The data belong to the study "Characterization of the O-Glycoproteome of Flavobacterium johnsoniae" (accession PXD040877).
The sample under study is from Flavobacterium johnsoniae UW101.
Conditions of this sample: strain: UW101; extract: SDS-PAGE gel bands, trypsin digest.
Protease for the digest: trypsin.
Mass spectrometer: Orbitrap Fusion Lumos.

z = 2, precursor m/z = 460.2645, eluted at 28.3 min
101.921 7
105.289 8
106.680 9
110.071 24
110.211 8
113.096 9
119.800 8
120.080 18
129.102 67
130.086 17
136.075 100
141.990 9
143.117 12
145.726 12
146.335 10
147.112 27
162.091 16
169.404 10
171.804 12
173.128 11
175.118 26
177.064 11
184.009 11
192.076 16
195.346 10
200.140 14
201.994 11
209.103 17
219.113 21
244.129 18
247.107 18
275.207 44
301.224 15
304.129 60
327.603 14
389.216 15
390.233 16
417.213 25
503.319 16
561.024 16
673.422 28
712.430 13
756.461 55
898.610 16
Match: [Delta:H(2)C(2)]-YGGLIDKK
Reliability: moderate
Alternatives: none in contention
Observed mass: 918.514 Da
Ion assignments:
y(1)-H2O 129.102
y(1)-NH3 130.086
imm(Y) 136.075
y(1) 147.112
a(1) 162.091
a(2) 219.113
DK internal 244.129
b(2) 247.107
y(2) 275.207
b(3) 304.129
a(4) 389.216
y(3) 390.233
b(4) 417.213
y(4) 503.319
y(6) 673.422
y(7)-H2O 712.430